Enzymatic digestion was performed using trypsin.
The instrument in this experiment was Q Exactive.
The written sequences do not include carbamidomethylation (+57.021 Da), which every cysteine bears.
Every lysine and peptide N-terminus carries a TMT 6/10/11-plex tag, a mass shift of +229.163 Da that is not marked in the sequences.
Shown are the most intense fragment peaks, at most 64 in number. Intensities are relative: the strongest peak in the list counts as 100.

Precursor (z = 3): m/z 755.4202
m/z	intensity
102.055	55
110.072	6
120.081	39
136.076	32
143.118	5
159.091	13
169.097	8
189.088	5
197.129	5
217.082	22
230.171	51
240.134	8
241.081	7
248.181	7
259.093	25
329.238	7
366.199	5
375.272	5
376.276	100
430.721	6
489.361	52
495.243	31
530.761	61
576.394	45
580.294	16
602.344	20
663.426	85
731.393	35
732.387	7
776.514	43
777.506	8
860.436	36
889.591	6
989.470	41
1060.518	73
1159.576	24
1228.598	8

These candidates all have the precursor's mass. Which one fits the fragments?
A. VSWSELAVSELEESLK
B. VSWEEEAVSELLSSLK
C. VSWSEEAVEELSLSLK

It is B, VSWEEEAVSELLSSLK. Ion matches (b and y): 5 for A, 13 for B and 7 for C.

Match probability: 99%
Peak assignments: y(1) (376.28); y(4) (663.43); b(7) (1060.52); immonium E (102.06); y(2) (489.36); cleaved tag (230.17); y(3) (576.39); y(5) (776.51); b(6) (989.47); b(5) (860.44); b(4) (731.39); int(EE) (259.09); b(8) (1159.58); int(SE) (217.08); b(3) (602.34); immonium W (159.09); b(9)-H2O (1228.60); b(1) (329.24); int(EE-H2O) (241.08); y(6) (889.59); int(SE-CO) (189.09)